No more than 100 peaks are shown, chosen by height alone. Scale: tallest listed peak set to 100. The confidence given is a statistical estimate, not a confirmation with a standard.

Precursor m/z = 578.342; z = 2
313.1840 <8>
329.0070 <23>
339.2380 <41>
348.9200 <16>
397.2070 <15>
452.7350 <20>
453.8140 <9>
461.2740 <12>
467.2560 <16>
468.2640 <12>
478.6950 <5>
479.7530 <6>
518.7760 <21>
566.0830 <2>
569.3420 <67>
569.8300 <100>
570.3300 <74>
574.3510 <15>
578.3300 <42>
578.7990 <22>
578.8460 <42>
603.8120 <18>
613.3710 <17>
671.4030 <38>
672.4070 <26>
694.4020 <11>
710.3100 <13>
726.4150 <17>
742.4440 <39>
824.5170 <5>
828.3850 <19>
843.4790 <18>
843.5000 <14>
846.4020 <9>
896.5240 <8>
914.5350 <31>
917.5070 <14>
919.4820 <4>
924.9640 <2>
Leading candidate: QLATAPLKEGK
Probability correct: 0.99
Modified residues: none
Stretches of unproven order: Q1-L2, K8-K11
Assigned peaks: 313.1840 -> b3+; 339.2380 -> internal-PLK; 397.2070 -> b4-NH3+; 461.2740 -> y4+; 467.2560 -> b5-H2O+; 569.3420 -> precursor-H2O++; 569.8300 -> precursor-NH3++; 570.3300 -> precursor-NH3++ isotope; 574.3510 -> y5+; 671.4030 -> y6+; 672.4070 -> y6+ isotope; 742.4440 -> y7+; 843.5000 -> y8+; 896.5240 -> y9-H2O+; 914.5350 -> y9+

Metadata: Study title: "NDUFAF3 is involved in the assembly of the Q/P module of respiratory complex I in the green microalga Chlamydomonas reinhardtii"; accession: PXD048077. Organism of origin: Chlamydomonas reinhardtii. The sample: material: purified mitochondria; extract: immunoprecipitation eluate. Cleavage enzyme: trypsin. For these measurements the instrument was Q Exactive.